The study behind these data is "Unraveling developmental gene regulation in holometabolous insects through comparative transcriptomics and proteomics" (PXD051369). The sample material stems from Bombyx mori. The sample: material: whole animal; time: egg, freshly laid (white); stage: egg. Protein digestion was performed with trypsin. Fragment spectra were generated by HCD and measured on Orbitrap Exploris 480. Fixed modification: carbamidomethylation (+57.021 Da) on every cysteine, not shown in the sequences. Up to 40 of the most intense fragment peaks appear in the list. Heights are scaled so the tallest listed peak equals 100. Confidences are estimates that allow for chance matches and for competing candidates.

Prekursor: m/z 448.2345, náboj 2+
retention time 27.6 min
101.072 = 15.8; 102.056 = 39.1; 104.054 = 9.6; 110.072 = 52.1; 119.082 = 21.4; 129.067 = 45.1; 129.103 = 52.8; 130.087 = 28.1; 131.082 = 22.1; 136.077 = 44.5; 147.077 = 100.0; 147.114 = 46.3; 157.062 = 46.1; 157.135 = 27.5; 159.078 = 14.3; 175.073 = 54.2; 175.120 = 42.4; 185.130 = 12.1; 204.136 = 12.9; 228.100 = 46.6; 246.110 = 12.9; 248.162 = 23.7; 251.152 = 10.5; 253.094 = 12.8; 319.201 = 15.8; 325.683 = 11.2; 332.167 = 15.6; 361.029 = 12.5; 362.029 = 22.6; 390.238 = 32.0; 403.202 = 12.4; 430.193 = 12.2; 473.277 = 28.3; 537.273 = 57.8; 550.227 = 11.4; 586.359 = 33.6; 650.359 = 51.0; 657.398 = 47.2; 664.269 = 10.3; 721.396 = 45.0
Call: SSALM[+15.9949]AATK
Reliability: firm, 99%
Mods: oxidation on M5
Mass error: +7.1 ppm
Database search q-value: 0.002
Precursor neutral mass: 894.454 Da
Residues whose order the peaks leave open: none
Fragment assignments: 147.114 -> y1, 248.162 -> y2, 319.201 -> y3, 390.238 -> y4, 537.273 -> y5, 650.359 -> y6, 325.683 -> y6(2+), 721.396 -> y7, 175.073 -> b2, 246.110 -> b3, 129.103 -> y1-18, 130.087 -> y1-17, 473.277 -> y5-64, 586.359 -> y6-64, 657.398 -> y7-64, 157.062 -> b2-18, 228.100 -> b3-18, 147.077 -> a2, 131.082 -> int SA-28, 157.135 -> int AL-28, 159.078 -> int SA, 185.130 -> int AL, 332.167 -> int ALM[+15.9949], 403.202 -> int ALM[+15.9949]A, 104.054 -> imm. M